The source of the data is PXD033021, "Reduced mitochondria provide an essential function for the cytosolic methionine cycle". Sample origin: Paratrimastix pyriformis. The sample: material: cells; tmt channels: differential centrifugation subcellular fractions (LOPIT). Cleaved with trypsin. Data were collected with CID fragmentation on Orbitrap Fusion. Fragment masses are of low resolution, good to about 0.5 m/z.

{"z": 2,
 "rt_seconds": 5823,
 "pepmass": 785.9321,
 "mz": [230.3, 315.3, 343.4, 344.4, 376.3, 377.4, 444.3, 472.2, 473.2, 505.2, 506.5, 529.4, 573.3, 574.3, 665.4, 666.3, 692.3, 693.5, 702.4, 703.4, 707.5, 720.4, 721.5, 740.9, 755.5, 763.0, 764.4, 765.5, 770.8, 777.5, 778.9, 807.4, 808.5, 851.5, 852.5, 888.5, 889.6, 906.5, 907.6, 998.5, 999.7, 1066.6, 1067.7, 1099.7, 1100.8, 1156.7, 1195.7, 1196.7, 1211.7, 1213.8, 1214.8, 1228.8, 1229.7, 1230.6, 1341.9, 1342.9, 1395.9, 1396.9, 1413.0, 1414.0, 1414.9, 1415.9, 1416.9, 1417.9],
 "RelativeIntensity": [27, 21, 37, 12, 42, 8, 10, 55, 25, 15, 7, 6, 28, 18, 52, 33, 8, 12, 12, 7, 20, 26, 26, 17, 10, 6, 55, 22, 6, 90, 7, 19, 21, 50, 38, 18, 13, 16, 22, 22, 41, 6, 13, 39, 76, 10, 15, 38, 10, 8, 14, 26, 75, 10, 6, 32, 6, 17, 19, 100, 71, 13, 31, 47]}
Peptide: (tmt)-IETFSVC(cam)EK(tmt)
Match probability: 99%
Chemical formula: C64[13C]8H117N13[15N]2O21S | Calculated monoisotopic mass: 1569.8478 Da | Backbone bonds with an ion: 8 of 8 | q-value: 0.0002 | Protein match: Cholinephosphotransferase 1 (PAPYR_9998, A0ABQ8U6W6) | Organism: Paratrimastix pyriformis | Measured neutral mass: 1569.850 Da
Identified fragments: 315.3: a1, 343.4: b1, 376.3: y1, 377.4: y1 iso1, 444.3: a2, 472.2: b2, 505.2: y2, 573.3: b3, 665.4: y3, 702.4: b4-H2O, 703.4: b4-H2O iso1, 720.4: b4, 764.4: y4, 765.5: y4 iso1, 807.4: b5, 851.5: y5, 888.5: b6-H2O, 889.6: b6-H2O iso1, 906.5: b6, 998.5: y6, 1066.6: b7, 1099.7: y7, 1195.7: b8, 1228.8: y8